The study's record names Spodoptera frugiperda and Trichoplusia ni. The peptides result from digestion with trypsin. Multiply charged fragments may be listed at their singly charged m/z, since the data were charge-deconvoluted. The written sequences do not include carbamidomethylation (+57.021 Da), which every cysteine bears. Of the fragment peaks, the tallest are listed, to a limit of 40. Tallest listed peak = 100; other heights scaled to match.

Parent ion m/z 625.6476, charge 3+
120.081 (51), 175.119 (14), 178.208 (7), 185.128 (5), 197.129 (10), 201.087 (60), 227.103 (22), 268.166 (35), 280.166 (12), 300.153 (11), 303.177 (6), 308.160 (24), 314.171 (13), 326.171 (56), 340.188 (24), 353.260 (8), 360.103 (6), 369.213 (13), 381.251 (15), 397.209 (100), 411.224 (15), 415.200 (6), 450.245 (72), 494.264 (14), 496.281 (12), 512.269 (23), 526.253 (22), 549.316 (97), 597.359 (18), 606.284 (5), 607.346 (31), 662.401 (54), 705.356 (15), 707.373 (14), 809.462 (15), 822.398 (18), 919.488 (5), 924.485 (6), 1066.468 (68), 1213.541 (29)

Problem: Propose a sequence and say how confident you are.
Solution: LPNPEGVDEDFLVFQR
Reliability: 99%

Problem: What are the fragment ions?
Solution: 549.316 = y4 | 450.245 = y3 | 1066.468 = b10 | 662.401 = y5 | 120.081 = imm. F | 1213.541 = b11 | 308.160 = b3-NH3 | 227.103 = internal PE | 822.398 = b8 | 809.462 = y6 | 175.119 = y1 | 707.373 = b7 | 924.485 = y7 | 303.177 = y2 | 360.103 = internal DED